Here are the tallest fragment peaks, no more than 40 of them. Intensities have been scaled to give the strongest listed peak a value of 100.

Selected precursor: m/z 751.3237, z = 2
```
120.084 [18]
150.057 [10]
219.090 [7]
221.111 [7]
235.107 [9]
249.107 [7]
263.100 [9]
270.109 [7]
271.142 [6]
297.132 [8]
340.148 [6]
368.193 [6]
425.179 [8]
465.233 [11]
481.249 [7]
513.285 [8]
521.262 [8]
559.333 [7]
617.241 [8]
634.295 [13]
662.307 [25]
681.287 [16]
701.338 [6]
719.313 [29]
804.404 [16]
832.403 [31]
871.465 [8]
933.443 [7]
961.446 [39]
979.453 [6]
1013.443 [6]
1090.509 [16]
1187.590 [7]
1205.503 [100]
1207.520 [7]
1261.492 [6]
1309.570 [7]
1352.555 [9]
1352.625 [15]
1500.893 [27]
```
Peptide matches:
1. [Gln->pyro-Glu]-QDLGQHGLEEDFM: 0.99
Modified residues: cyclisation to pyroglutamate on the N-terminus; Monoisotopic mass: 1500.6191 Da; Bond coverage: 8 of 12; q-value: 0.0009; Protein: Serglycin (SRGN, P10124); Position in protein: 145-157; Taxon: Homo sapiens; Neutral mass: 1500.633 Da; Residues whose order the peaks leave open: Q1-L3, G4-H6
Interpreted peaks:
```
120.084 [18] (imm. F)
150.057 [10] (y1)
219.090 [7] (none)
221.111 [7] (none)
235.107 [9] (internal-DF-CO)
249.107 [7] (none)
263.100 [9] (internal-DF)
270.109 [7] (none)
271.142 [6] (none)
297.132 [8] (y2)
340.148 [6] (b3)
368.193 [6] (none)
425.179 [8] (none)
465.233 [11] (none)
481.249 [7] (none)
513.285 [8] (none)
521.262 [8] (none)
559.333 [7] (none)
617.241 [8] (none)
634.295 [13] (a6)
662.307 [25] (b6)
681.287 [16] (none)
701.338 [6] (none)
719.313 [29] (b7)
804.404 [16] (a8)
832.403 [31] (b8)
871.465 [8] (none)
933.443 [7] (a9)
961.446 [39] (b9)
979.453 [6] (none)
1013.443 [6] (none)
1090.509 [16] (b10)
1187.590 [7] (none)
1205.503 [100] (b11)
1207.520 [7] (none)
1261.492 [6] (none)
1309.570 [7] (none)
1352.555 [9] (b12)
1352.625 [15] (none)
1500.893 [27] (none)
```

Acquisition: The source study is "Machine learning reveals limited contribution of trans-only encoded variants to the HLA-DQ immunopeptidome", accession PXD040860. The sample was obtained from Homo sapiens. Experimental condition: run type: fraction series; strain: IHW09063; material: HLA-homozygous B lymphoblastoid cells; medium: RPMI with 15% fetal bovine serum and sodium pyruvate; extract: HLA-DQ-bound peptides (SPVL3 antibody affinity eluate); fraction: RP-HPLC fraction 23. Note that the peptides were measured with no protease digestion. MS instrument: TripleTOF 5600.